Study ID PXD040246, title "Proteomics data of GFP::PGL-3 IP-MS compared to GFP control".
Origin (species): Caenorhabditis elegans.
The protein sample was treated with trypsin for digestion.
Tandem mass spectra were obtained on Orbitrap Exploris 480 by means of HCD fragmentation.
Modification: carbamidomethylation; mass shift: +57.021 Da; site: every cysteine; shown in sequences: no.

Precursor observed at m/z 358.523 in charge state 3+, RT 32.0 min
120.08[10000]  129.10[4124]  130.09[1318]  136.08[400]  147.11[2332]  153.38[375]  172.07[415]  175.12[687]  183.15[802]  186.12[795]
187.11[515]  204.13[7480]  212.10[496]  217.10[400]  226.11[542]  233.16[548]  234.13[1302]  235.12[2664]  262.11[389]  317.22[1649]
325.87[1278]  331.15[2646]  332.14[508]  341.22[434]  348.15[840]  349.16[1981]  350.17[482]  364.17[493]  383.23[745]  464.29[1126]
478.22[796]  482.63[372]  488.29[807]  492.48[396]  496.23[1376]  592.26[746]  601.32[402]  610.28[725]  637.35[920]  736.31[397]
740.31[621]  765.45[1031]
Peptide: HPNFNFIGK
Probability correct: 99%
Close rivals: none found
Mods: none
Intensity explained: 73%
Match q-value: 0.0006
Source protein: K Homology domain-containing protein (CELE_E02D9.1, Q8MXD9)
Protein positions: 140-148
Organism: Caenorhabditis elegans
Order not shown by the fragments: H1-P2
Fragment matches: 147.11 -> y(1); 204.13 -> y(2); 317.22 -> y(3); 464.29 -> y(4); 235.12 -> b(2); 349.16 -> b(3); 496.23 -> b(4); 610.28 -> b(5); 129.10 -> y(1)-H2O; 130.09 -> y(1)-NH3; 186.12 -> y(2)-H2O; 187.11 -> y(2)-NH3; 331.15 -> b(3)-H2O; 478.22 -> b(4)-H2O; 592.26 -> b(5)-H2O; 740.31 -> b(6)-NH3; 212.10 -> int. PN; 120.08 -> immonium F